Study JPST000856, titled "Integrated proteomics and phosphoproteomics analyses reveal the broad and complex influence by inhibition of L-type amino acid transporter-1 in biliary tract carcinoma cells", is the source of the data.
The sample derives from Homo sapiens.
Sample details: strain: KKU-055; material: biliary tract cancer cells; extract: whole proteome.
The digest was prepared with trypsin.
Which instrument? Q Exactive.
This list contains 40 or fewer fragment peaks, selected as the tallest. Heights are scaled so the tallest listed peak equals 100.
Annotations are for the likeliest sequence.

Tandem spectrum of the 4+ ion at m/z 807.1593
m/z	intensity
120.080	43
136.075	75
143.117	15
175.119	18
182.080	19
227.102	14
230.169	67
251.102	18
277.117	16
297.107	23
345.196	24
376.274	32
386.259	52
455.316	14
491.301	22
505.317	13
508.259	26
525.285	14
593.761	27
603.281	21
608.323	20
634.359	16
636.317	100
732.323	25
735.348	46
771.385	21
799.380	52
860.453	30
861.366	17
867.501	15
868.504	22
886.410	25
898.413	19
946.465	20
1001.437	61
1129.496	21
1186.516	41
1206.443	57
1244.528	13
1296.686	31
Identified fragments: 376.274 y1, 505.317 y2, 634.359 y3, 860.453 y5, 1296.686 y9, 603.281 b3, 732.323 b4, 861.366 b5, 1206.443 b8, 230.169 cleaved tag
Best hit: [TMT6plex]-EDEEEDDDVVAPK[TMT6plex]PPIEPEEEK[TMT6plex]
Estimated confidence: high, 90%
Could also be: none found
Calculated monoisotopic mass: 3224.6069 Da; Intensity explained: 26%; Backbone bonds with an ion: 9 of 21; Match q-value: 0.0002; From protein: Cytoplasmic dynein 1 intermediate chain 2 (DYNC1I2, Q13409); Position in protein: 170-191; Residues whose order the peaks leave open: E1-E3, V9-K13, P14-E17, P18-E19